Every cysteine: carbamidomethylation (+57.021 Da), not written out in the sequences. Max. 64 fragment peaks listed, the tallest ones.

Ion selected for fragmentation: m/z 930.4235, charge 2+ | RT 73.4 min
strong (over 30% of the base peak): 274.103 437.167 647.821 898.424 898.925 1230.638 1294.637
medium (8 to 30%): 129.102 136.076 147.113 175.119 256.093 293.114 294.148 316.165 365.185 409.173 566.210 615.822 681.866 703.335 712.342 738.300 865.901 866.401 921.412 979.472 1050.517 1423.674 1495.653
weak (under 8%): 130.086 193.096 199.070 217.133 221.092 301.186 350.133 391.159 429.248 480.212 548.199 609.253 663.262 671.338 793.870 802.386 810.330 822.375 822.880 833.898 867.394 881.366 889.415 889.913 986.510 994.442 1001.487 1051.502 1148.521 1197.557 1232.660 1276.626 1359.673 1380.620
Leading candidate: [Acetyl]-SSGYEPFALKEEDAM[Oxidation]K (99%)
Modified residues: acetylation on the N-terminus and oxidation on M15
Precursor error: +1.6 ppm
Matched intensity: 91%
Backbone bonds with an ion: 15 of 15
Precursor neutral mass: 1858.832 Da
Order not fixed by the main ion series: none
Annotated peaks: 147.113 -> y1 | 294.148 -> y2 | 365.185 -> y3 | 480.212 -> y4 | 609.253 -> y5 | 738.300 -> y6 | 866.401 -> y7 | 979.472 -> y8 | 1050.517 -> y9 | 1294.637 -> y11 | 647.821 -> y11++ | 1423.674 -> y12 | 712.342 -> y12++ | 793.870 -> y13++ | 822.375 -> y14++ | 865.901 -> y15++ | 274.103 -> b3 | 437.167 -> b4 | 566.210 -> b5 | 663.262 -> b6 | 810.330 -> b7 | 881.366 -> b8 | 994.442 -> b9 | 1380.620 -> b12 | 1495.653 -> b13 | 129.102 -> y1-H2O | 130.086 -> y1-NH3 | 301.186 -> y3-CH4SO | 986.510 -> y9-CH4SO | 1230.638 -> y11-CH4SO | 1276.626 -> y11-H2O | 615.822 -> y11-CH4SO++ | 1359.673 -> y12-CH4SO | 703.335 -> y12-H2O++ | 833.898 -> y15-CH4SO++ | 199.070 -> b2-H2O | 256.093 -> b3-H2O | 548.199 -> b5-H2O | 409.173 -> a4 | 898.424 -> precursor-CH4SO++ | 921.412 -> precursor-H2O++ | 193.096 -> internal GY-CO | 221.092 -> internal GY | 293.114 -> internal YE | 316.165 -> internal PFA | 350.133 -> internal GYE | 429.248 -> internal PFAL | 136.076 -> immonium Y | 822.880 -> y14++ isotope | 898.925 -> precursor-CH4SO++ isotope

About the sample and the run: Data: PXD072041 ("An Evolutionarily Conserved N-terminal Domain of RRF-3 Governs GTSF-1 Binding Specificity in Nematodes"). The study's record names Caenorhabditis briggsae and Pristionchus pacificus. Proteolysis was carried out with trypsin. Fragmentation was carried out by HCD, with Q Exactive Plus as the instrument.